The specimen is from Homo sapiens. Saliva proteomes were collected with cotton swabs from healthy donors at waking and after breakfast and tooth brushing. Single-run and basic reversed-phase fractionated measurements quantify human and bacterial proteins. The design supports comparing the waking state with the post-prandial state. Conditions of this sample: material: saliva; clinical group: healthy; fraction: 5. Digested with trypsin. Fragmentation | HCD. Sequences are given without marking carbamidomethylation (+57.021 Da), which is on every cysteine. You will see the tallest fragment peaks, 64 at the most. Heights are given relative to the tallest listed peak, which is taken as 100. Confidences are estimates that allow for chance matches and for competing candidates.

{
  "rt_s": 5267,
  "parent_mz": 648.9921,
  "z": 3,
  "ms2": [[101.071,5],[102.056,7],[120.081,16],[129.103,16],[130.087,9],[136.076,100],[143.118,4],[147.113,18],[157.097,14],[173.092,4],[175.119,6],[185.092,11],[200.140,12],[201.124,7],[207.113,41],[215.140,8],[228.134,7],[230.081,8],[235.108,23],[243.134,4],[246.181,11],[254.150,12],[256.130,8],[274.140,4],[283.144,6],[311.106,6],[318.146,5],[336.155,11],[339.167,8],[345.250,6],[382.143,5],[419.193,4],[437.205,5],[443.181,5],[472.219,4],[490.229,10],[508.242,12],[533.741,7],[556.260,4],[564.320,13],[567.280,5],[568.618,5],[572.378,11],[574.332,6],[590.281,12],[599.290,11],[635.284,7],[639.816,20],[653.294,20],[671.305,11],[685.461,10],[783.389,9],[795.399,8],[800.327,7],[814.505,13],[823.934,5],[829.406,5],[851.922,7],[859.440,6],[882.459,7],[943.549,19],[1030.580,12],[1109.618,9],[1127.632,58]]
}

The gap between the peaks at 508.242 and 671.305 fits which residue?
Here the gap is 163.063, a match for tyrosine (Y) with its residue mass of 163.063.

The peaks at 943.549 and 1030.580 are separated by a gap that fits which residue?
It works out to 87.031, which fits serine (S) (residue mass 87.032).

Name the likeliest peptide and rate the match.
YATTAYM[+15.9949]PSEEINLVVK, 99%

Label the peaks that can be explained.
mz,ion
102.056,immonium E
129.103,y(1)-H2O
130.087,y(1)-NH3
136.076,immonium Y
147.113,y(1)
157.097,internal PS-CO
173.092,internal AT
185.092,internal PS
200.140,internal IN-CO
207.113,a(2)
215.140,internal EI-CO
228.134,internal IN
235.108,b(2)
243.134,internal EI
246.181,y(2)
256.130,internal ATT-H2O
274.140,internal ATT
311.106,internal YM[+15.9949]
318.146,b(3)-H2O
336.155,b(3)
345.250,y(3)
382.143,internal AYM[+15.9949]
419.193,b(4)-H2O
437.205,b(4)
443.181,internal PSEE
490.229,b(5)-H2O
508.242,b(5)
556.260,internal PSEEI
564.320,y(10)(2+)
572.378,y(5)
653.294,b(6)-H2O
671.305,b(6)
685.461,y(6)
800.327,b(7)-H2O
814.505,y(7)
943.549,y(8)
1030.580,y(9)
1109.618,y(10)-H2O
1127.632,y(10)